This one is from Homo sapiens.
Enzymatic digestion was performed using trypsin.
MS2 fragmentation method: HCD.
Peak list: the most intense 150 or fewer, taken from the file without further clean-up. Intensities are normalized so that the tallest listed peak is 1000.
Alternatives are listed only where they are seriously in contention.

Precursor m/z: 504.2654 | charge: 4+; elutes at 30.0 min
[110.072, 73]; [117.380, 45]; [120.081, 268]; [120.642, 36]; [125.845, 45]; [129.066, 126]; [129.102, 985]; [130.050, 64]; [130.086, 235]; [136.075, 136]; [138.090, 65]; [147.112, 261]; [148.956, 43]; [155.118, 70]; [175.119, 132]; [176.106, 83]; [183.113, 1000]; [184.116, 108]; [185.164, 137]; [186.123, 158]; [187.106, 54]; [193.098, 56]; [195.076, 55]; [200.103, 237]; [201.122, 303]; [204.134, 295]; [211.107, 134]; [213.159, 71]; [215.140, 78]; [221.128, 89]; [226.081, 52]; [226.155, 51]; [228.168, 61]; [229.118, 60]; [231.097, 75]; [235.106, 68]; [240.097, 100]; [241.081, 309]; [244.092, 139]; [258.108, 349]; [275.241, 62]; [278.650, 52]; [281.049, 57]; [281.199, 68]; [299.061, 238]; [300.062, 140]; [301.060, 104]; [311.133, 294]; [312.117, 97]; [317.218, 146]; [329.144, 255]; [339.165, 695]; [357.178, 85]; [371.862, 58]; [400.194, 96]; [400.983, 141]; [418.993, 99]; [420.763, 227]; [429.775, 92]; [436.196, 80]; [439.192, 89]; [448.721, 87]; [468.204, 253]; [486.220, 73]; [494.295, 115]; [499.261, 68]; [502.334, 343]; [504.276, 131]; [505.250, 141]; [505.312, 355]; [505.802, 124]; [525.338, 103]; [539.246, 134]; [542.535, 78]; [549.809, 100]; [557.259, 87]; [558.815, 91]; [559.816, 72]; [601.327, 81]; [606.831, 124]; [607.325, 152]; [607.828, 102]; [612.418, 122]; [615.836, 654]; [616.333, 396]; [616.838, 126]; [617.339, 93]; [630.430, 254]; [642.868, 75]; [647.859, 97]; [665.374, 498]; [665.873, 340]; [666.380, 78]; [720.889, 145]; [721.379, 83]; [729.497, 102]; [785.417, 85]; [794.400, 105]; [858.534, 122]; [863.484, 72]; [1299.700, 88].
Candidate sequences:
1) EVQEAQVNEEEVKGKIGK (prob. 99%)
Modified residues: none; Error: -2.7 ppm; Explained intensity: 59%; Protein's organism: Homo sapiens; Measured neutral mass: 2013.032 Da
Explained peaks: 129.102 = y1-H2O, 130.086 = y1-NH3, 147.112 = y1, 186.123 = y2-H2O, 187.106 = y2-NH3, 200.103 = int(AQ), 201.122 = a2, 204.134 = y2, 211.107 = b2-H2O, 226.081 = int(NE-H2O), 228.168 = int(VK), 229.118 = b2, 240.097 = int(QE-H2O), 244.092 = int(NE), 258.108 = int(QE), 311.133 = int(QEA-H2O), 317.218 = y3, 329.144 = int(QEA), 339.165 = b3-H2O, 357.178 = b3, 420.763 = y8-H2O^2+, 429.775 = y8^2+, 468.204 = b4-H2O, 486.220 = b4, 494.295 = y9^2+, 502.334 = y5, 539.246 = b5-H2O, 549.809 = y10-H2O^2+, 557.259 = b5, 558.815 = y10^2+, 606.831 = y11-H2O^2+, 607.325 = y11-NH3^2+, 607.828 = y11-NH3^2+ iso1, 615.836 = y11^2+, 616.333 = y11^2+ iso1, 616.838 = y11^2+ iso2, 617.339 = y11^2+ iso3, 630.430 = y6, 665.374 = y12^2+, 665.873 = y12^2+ iso1, 666.380 = y12^2+ iso2, 720.889 = y13-NH3^2+, 729.497 = y7, 858.534 = y8